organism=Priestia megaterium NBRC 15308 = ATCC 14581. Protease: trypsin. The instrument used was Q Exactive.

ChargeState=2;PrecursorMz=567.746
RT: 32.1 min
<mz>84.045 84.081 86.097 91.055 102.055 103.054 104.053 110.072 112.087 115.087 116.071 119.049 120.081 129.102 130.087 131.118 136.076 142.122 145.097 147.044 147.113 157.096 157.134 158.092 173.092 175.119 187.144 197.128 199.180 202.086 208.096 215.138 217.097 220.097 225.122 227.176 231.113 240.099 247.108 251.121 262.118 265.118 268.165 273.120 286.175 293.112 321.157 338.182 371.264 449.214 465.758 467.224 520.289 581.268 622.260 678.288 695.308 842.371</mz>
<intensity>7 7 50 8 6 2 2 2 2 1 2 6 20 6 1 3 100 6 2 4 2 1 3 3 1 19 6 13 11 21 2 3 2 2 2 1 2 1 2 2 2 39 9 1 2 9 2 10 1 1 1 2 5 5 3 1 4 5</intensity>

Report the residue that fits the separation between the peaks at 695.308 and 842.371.
Gap: 147.063 | Match: phenylalanine (F) | Residue mass: 147.068

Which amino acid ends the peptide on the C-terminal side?
R, that is, arginine.

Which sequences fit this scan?
YEFNNEYR (99%)

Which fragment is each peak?
immonium E-H2O 84.045
immonium E 102.055
immonium R-NH3 112.087
immonium F 120.081
immonium Y 136.076
y1-NH3 158.092
y1 175.119
int(FN) 262.118
a2 265.118
b2 293.112
y2-NH3 321.157
y2 338.182
y3-H2O 449.214
y3 467.224
y4 581.268
y5-NH3 678.288
y5 695.308
y6 842.371

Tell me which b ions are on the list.
b2.